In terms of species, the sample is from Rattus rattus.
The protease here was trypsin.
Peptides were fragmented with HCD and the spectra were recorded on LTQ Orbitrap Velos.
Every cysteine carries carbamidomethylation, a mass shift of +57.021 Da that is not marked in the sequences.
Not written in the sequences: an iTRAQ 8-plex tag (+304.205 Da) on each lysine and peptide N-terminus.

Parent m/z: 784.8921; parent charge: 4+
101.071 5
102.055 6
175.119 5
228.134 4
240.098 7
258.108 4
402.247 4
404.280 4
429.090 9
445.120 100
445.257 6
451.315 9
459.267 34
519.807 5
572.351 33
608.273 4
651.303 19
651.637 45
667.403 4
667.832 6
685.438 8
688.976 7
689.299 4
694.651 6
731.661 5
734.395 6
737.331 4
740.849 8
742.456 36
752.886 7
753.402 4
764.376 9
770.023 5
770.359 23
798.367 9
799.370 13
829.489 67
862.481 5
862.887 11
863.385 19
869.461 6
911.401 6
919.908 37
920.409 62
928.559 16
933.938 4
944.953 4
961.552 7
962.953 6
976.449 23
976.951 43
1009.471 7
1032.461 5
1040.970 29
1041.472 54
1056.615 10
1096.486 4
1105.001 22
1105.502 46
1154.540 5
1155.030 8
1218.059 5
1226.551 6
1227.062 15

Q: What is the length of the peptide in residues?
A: Length: 25 residues.

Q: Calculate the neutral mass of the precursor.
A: That works out to 3135.539 Da: (m/z − 1.00728) × 4.

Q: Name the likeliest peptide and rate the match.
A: VTNDARENEM(+15.99)DENLEQVSGIIGNLR - near certain

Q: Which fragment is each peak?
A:
m/z 175.119: y1
m/z 402.247: y3
m/z 459.267: y4
m/z 572.351: y5
m/z 685.438: y6
m/z 742.456: y7
m/z 829.489: y8
m/z 928.559: y9
m/z 1056.615: y10
m/z 404.280: b1
m/z 734.395: b4
m/z 740.849: b10^2
m/z 798.367: b11^2
m/z 862.887: b12^2
m/z 919.908: b13^2
m/z 976.449: b14^2
m/z 1040.970: b15^2
m/z 1105.001: b16^2
m/z 1154.540: b17^2
m/z 1226.551: b19^2
m/z 519.807: y10-18^2
m/z 911.401: b13-17^2
m/z 1032.461: b15-17^2
m/z 1096.486: b16-17^2
m/z 1218.059: b19-17^2
m/z 228.134: internal NL
m/z 240.098: internal EQ-18
m/z 258.108: internal EQ
m/z 101.071: imm(Q)
m/z 102.055: imm(E)
m/z 863.385: b12^2 M+1
m/z 920.409: b13^2 M+1
m/z 976.951: b14^2 M+1
m/z 1041.472: b15^2 M+1
m/z 1105.502: b16^2 M+1
m/z 1155.030: b17^2 M+1
m/z 1227.062: b19^2 M+1

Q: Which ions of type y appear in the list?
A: y1, y3, y4, y5, y6, y7, y8, y9 and y10.